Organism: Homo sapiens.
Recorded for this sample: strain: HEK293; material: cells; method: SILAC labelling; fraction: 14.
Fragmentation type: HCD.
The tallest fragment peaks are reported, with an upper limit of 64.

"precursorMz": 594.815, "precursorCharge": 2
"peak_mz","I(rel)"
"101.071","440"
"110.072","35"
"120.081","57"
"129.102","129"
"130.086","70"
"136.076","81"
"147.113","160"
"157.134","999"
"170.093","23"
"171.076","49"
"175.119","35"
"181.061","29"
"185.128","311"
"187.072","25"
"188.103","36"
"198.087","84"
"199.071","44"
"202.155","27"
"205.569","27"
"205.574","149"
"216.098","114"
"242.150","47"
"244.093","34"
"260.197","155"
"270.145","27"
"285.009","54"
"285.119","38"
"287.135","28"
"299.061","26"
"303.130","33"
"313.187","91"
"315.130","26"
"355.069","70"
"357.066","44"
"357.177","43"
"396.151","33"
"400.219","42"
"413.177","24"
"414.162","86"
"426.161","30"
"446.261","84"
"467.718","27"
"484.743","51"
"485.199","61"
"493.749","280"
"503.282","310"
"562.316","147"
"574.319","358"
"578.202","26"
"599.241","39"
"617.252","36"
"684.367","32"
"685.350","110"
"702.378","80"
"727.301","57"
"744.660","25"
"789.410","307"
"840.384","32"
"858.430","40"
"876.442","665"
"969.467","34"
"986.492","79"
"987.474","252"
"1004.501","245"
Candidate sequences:
1. AIQSSQAGGELK	0.99
Modified residues: none
Theoretical neutral mass: 1187.6146 Da
Intensity explained: 79%
Bond coverage: 9 of 11
Protein: Host cell factor 1 (HCFC1, P51610)
Species: Homo sapiens
Precursor neutral mass: 1187.615 Da
Residues the ladder does not order: A1-I2, G9-E10
Peaks accounted for: 147.113 -> y1; 260.197 -> y2; 446.261 -> y4; 503.282 -> y5; 574.319 -> y6; 702.378 -> y7; 789.410 -> y8; 876.442 -> y9; 1004.501 -> y10; 185.128 -> b2; 313.187 -> b3; 400.219 -> b4; 129.102 -> y1-H2O; 130.086 -> y1-NH3; 684.367 -> y7-H2O; 685.350 -> y7-NH3; 858.430 -> y9-H2O; 986.492 -> y10-H2O; 987.474 -> y10-NH3; 493.749 -> y10-H2O(2+); 157.134 -> a2; 187.072 -> GE internal; 188.103 -> QS-CO internal; 198.087 -> QS-H2O internal; 216.098 -> QS internal; 242.150 -> IQ internal; 244.093 -> GGE internal; 285.119 -> QSS-H2O internal; 287.135 -> SQA internal; 303.130 -> QSS internal; 315.130 -> AGGE internal; 357.177 -> GGEL internal; 101.071 -> immonium Q